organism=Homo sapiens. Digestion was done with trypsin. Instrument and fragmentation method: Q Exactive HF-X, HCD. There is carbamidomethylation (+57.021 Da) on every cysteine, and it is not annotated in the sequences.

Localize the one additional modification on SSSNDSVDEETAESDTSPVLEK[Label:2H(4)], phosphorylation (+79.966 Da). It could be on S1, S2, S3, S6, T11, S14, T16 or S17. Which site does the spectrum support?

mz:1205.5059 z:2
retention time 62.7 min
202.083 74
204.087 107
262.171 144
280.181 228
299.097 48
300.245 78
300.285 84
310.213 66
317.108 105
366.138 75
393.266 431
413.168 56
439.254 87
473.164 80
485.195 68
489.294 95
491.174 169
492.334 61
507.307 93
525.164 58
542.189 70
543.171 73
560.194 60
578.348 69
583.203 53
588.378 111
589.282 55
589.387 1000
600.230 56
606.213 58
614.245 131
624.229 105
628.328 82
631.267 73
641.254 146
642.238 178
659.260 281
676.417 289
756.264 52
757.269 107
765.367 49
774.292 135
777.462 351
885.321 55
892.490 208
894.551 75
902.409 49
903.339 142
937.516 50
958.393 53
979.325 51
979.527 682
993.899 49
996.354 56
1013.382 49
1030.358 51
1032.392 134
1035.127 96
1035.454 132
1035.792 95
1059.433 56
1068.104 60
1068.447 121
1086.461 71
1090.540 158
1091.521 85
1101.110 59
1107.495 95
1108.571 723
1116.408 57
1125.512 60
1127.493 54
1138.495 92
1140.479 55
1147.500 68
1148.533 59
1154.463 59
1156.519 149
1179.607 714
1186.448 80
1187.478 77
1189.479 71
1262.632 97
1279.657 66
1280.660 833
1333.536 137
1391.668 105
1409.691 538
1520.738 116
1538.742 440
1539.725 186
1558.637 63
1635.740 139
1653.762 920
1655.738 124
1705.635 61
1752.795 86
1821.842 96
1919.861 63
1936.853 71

It is S6, and not S3, that fits b5 at 491.174 and y17 at 1919.861. Looking at b5 at 491.174 and y17 at 1919.861, the match is with S6, not with S2. Looking at b5 at 491.174 and y17 at 1919.861, the match is with S6, not with S1. The modified site is S6, giving SSSNDS[Phospho]VDEETAESDTSPVLEK[Label:2H(4)].

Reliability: fairly confident, 90%
Fragment matches:
202.083 → int SN
262.171 → y2-H2O
280.181 → y2
299.097 → int SND-H2O
310.213 → int PVL
317.108 → int SND
393.266 → y3
439.254 → int PVLE
473.164 → b5-H2O
491.174 → b5
492.334 → y4
560.194 → b6-H3PO4
589.387 → y5
659.260 → b7-H3PO4
676.417 → y6
774.292 → b8-H3PO4
777.462 → y7
892.490 → y8
903.339 → b9-H3PO4
979.527 → y9
1108.571 → y10
1156.519 → prec-H3PO4++
1179.607 → y11
1262.632 → y12-H2O
1280.660 → y12
1391.668 → y13-H2O
1409.691 → y13
1520.738 → y14-H2O
1538.742 → y14
1635.740 → y15-H2O
1653.762 → y15
1821.842 → y17-H3PO4
1919.861 → y17